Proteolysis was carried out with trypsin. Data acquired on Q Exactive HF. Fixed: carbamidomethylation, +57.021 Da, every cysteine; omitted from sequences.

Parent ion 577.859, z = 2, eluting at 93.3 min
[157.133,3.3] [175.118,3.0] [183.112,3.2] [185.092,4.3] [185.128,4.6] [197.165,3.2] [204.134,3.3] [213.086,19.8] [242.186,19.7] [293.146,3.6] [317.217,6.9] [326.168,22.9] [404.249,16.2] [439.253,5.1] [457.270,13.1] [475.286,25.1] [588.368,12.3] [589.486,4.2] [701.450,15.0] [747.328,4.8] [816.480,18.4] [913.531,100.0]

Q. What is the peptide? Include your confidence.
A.
#1 LKPDLIASGIK [0.99]

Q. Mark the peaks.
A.
ion	m/z
y9	913.53
y5	475.29
internal-PDL	326.17
internal-PD	213.09
b2	242.19
y8	816.48
y4	404.25
y7	701.45
y9++	457.27
y6	588.37
y3	317.22
internal-PDLI	439.25
internal-IA	185.13
internal-PD-CO	185.09
internal-IA-CO	157.13